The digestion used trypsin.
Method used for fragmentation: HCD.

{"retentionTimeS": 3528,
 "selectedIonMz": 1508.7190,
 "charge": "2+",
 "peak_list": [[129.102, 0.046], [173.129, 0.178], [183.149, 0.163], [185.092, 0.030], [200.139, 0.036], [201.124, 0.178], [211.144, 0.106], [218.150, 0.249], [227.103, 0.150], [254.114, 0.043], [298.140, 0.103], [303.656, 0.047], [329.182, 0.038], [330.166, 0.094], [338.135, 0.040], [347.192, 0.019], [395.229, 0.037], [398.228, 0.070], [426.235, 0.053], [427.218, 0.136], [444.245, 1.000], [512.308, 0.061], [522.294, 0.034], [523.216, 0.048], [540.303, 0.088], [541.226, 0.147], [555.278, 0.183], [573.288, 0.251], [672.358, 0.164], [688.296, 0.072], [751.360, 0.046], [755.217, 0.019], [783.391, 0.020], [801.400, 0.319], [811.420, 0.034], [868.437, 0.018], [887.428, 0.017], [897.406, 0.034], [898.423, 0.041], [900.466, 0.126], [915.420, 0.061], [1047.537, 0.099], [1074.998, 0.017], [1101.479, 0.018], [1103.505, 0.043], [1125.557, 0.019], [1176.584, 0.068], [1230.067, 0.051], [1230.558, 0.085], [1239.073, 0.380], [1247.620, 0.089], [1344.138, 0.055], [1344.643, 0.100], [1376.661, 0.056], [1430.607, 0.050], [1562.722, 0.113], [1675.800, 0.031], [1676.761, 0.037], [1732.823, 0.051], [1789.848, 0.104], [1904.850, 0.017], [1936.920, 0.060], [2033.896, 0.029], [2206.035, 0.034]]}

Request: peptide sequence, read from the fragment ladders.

From precursor m/z 1508.7190 and charge 2+, the neutral mass comes to 3015.423 Da.

y series, read from the C-terminus, starting from water plus a proton (19.018):
y2 218.150: +199.132 = tentatively A + K, order unknown
y3 347.192: +129.042 = E
y4 444.245: +97.053 = P
y5 573.288: +129.043 = E
y6 672.358: +99.070 = V
y7 801.400: +129.042 = E
y8 900.466: +99.066 = V
y9 1047.537: +147.071 = F
y10 1176.584: +129.047 = E
y11 1247.620: +71.036 = A
y12 1376.661: +129.041 = E
y(n) 1562.722: +186.061 = tentatively W, or A + D, or E + G, order unknown
y(n) 1675.800: +113.078 = L/I
y(n) 1732.823: +57.023 = G
y(n) 1789.848: +57.025 = G
y(n) 1936.920: +147.072 = F
y(n) 2206.035: +269.115 = a stretch of undetermined residues
The gap from the last y ion to the whole peptide (MH+) is 810.40, which corresponds to a stretch of undetermined residues

b ions, from the N-terminus, starting at a proton (1.007):
b2 201.124: +200.117 = tentatively L/I + S, or T + V, order unknown
b3 330.166: +129.042 = E
b4 427.218: +97.052 = P
b5 540.303: +113.085 = L/I
b(n) 811.420: +271.117 = tentatively D + R, order unknown
b(n) 868.437: +57.017 = G

b 868.437 plus y 1936.920 differs from the neutral mass plus two protons by 212.08 = tentatively D + P, order unknown

What the steps support is {200.117}EPL{271.117}G{212.08}FGGL{186.061}EAEFVEVEPE{199.132}; they leave the rest open. Leu and Ile weigh the same, so both are written L.

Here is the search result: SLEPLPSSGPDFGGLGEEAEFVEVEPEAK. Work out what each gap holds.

- SL: calculated 200.116, observed 200.117
- PSS: calculated 271.117, observed 271.117
- PD: calculated 212.080, observed 212.08
- GE: calculated 186.064, observed 186.061
- AK: calculated 199.132, observed 199.132
Its calculated mass is 3015.424 Da, and the precursor gives 3015.423.

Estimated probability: 99%
Fragment ions:
444.245 y(4)
1239.073 y(24)++
801.400 y(7)
573.288 y(5)
218.150 y(2)
555.278 y(5)-H2O
201.124 b(2)
173.129 a(2)
672.358 y(6)
183.149 PL-CO internal
227.103 EP internal
541.226 PSSGPD internal
427.218 b(4)
900.466 y(8)
1562.722 y(14)
211.144 PL internal
1789.848 y(17)
298.140 PEA internal
1344.643 y(26)++ M+1
1047.537 y(9)
330.166 b(3)
1247.620 y(11)
540.303 b(5)
1230.558 y(24)-NH3++
1176.584 y(10)
512.308 a(5)
1936.920 y(18)
1376.661 y(12)
1344.138 y(26)++
426.235 y(4)-H2O
1230.067 y(24)-H2O++
1732.823 y(16)
129.102 y(1)-H2O
1103.505 y(21)++
329.182 y(3)-H2O
395.229 PLPS internal
200.139 y(2)-H2O
2206.035 y(21)
811.420 b(8)
522.294 b(5)-H2O
1675.800 y(15)
185.092 PS internal
783.391 y(7)-H2O
347.192 y(3)
868.437 b(9)
1074.998 y(20)++